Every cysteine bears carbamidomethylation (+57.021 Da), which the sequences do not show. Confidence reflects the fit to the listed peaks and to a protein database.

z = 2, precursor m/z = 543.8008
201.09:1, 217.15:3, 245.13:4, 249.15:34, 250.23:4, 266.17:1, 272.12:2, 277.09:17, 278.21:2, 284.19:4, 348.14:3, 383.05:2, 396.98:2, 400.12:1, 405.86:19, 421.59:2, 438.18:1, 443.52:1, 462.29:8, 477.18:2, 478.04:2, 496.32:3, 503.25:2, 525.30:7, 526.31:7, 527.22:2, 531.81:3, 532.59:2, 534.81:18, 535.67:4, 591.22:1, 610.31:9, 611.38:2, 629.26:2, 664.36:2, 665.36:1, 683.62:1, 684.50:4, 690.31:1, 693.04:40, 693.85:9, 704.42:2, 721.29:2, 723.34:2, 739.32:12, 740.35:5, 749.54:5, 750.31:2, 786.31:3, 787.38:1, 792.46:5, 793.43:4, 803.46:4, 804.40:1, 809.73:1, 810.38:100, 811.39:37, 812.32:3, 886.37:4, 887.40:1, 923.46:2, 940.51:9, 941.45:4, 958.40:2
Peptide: YIAENIVHK [almost certain]
PTMs: none
Monoisotopic mass: 1085.5869 Da
Precursor mass error: +0.1 ppm
Backbone bonds with an ion: 7 of 8
Source protein: glutathione transferase (KP509_23G046600, A0A8T2S000)
Taxon: Ceratopteris richardii
Annotation:
a2+	249.15
b2+	277.09
y2+	284.19
b3+	348.14
y3+	383.05
y7++	405.86
b4+	477.18
y4+	496.32
parent-H2O++	534.81
y5+	610.31
y5+ iso1	611.38
y6-H2O+	721.29
y6+	739.32
y6+ iso1	740.35
b7-NH3+	786.31
b7-NH3+ iso1	787.38
y7-H2O+	792.46
b7+	803.46
b7+ iso1	804.40
y7+	810.38
y7+ iso1	811.39
b8+	940.51
b8+ iso1	941.45

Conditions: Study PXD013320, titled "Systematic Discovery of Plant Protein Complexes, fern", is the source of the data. Taxonomy: Ceratopteris richardii. Sample conditions: run type: fraction series; material: frond extract; extract: native extract, size exclusion chromatography. The peptides come from proteins digested with trypsin. The mass spectrometer was Orbitrap Fusion. Low-resolution MS/MS; allow 0.5 m/z on fragment masses.